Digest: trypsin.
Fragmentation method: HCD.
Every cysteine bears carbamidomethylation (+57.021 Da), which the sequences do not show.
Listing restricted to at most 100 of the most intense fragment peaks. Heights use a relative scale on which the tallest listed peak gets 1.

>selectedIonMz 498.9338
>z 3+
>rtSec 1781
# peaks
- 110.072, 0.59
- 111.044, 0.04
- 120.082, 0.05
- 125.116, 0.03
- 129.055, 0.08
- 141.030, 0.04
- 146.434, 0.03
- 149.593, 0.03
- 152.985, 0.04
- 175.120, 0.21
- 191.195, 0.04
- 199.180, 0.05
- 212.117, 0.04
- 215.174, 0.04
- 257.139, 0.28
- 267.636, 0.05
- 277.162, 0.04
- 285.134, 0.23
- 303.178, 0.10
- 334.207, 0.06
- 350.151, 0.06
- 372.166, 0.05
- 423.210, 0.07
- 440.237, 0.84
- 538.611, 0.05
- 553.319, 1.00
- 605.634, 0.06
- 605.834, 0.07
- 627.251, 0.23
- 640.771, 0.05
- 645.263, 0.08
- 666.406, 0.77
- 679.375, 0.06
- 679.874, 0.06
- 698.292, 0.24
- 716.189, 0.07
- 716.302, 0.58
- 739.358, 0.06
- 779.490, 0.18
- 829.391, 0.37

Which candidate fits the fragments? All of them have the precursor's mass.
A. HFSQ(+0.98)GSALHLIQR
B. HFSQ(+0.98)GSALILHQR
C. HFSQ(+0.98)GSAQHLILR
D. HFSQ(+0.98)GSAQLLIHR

B
Matched b and y ions per candidate: 11 for A, 14 for B, 8 for C and 8 for D.

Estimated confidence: 0.99
Peak assignments: {"553.319": "y4", "440.237": "y3", "666.406": "y5", "110.072": "imm H", "716.302": "b7", "829.391": "b8", "257.139": "a2", "698.292": "b7-18", "285.134": "b2", "627.251": "b6-18", "175.120": "y1", "779.490": "y6", "303.178": "y2", "645.263": "b6", "605.834": "y11^2+", "423.210": "y3-17", "679.874": "y12^2+ 13C", "679.375": "y12^2+", "372.166": "b3", "120.082": "imm F", "277.162": "y4^2+"}